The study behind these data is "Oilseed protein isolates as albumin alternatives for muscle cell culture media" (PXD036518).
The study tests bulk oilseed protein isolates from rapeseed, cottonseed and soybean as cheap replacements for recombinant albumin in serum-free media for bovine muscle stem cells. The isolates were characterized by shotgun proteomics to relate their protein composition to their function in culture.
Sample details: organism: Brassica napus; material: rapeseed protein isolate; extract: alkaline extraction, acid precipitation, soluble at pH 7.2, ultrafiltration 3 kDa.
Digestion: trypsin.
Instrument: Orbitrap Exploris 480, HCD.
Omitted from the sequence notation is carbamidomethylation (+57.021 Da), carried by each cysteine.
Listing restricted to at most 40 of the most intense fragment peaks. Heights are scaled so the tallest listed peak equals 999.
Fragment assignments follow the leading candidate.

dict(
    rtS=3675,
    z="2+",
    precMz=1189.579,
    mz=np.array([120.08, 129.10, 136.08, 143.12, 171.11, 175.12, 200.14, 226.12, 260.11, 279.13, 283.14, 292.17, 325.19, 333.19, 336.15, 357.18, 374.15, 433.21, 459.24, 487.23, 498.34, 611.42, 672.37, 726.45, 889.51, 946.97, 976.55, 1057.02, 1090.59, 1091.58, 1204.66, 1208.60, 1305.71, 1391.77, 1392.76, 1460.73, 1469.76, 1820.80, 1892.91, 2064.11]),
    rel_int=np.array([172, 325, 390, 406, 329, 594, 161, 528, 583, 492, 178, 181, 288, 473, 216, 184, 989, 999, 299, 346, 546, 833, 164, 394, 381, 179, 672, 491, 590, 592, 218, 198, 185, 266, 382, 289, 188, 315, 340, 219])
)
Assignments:
imm(F) 120.08
imm(Y) 136.08
b2 260.11
y2 279.13
int(NIP) 325.19
y3 336.15
int(TTPG) 357.18
b3 374.15
y4 433.21
a4 459.24
b4 487.23
Rank 1: VCNIPQVSICPFQK(+72.02)TTPGPY
Match confidence: 25%
Close rivals: something unlisted, 75%
Precursor neutral mass: 2377.143 Da